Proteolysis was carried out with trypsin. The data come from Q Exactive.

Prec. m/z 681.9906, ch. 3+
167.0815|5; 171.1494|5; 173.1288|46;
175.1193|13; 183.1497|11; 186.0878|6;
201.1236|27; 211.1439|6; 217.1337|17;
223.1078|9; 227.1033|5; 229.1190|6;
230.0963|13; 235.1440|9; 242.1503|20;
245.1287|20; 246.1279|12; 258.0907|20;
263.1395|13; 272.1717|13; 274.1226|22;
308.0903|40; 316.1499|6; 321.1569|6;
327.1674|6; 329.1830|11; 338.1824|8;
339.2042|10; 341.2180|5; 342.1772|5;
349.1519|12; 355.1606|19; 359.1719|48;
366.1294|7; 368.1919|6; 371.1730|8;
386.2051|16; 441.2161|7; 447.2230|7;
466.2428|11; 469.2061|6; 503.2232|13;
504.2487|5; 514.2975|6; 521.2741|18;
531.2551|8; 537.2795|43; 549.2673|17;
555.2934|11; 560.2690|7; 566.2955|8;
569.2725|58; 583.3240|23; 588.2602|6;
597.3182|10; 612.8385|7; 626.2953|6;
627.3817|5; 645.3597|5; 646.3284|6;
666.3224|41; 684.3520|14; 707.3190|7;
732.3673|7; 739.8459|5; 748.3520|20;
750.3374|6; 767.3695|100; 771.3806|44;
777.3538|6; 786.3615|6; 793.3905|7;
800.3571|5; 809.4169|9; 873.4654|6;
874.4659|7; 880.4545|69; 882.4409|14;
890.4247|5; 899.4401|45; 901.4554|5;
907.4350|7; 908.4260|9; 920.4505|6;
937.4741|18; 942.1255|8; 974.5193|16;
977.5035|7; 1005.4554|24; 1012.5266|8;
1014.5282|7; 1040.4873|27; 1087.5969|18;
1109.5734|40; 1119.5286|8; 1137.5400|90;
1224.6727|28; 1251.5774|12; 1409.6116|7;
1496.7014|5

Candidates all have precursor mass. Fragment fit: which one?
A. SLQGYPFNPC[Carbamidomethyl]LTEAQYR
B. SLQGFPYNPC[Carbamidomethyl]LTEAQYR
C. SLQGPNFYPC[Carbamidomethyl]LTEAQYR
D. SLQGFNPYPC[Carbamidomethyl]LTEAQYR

Select A (SLQGYPFNPC[Carbamidomethyl]LTEAQYR). The number of matched b and y ions is 19 for A, 17 for B, 14 for C and 14 for D.

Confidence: 99%
Marked peaks: 173.1288 a(2) | 175.1193 y(1) | 186.0878 int. QG | 201.1236 b(2) | 217.1337 int. PF-CO | 230.0963 int. PC[Carbamidomethyl]-CO | 242.1503 int. LQ | 245.1287 int. PF | 258.0907 int. PC[Carbamidomethyl] | 321.1569 y(2)-NH3 | 329.1830 b(3) | 338.1824 y(2) | 349.1519 int. QGY | 359.1719 int. PFN | 368.1919 b(4)-H2O | 371.1730 int. PC[Carbamidomethyl]L | 386.2051 b(4) | 466.2428 y(3) | 521.2741 a(5) | 531.2551 b(5)-H2O | 537.2795 y(4) | 549.2673 b(5) | 560.2690 y(9)-H2O++ | 569.2725 y(9)++ | 626.2953 y(10)++ | 666.3224 y(5) | 739.8459 y(12)-NH3++ | 748.3520 y(12)++ | 750.3374 y(6)-NH3 | 767.3695 y(6) | 793.3905 b(7) | 880.4545 y(7) | 907.4350 b(8) | 1040.4873 y(8) | 1119.5286 y(9)-H2O | 1137.5400 y(9) | 1251.5774 y(10)
Looks chimeric with: LC[Carbamidomethyl]LTDIQAGLEK (2+, m/z 680.86): 274.1226 b(2) | 645.3597 y(6) | 873.4654 y(8) | 974.5193 y(9) | 1087.5969 y(10)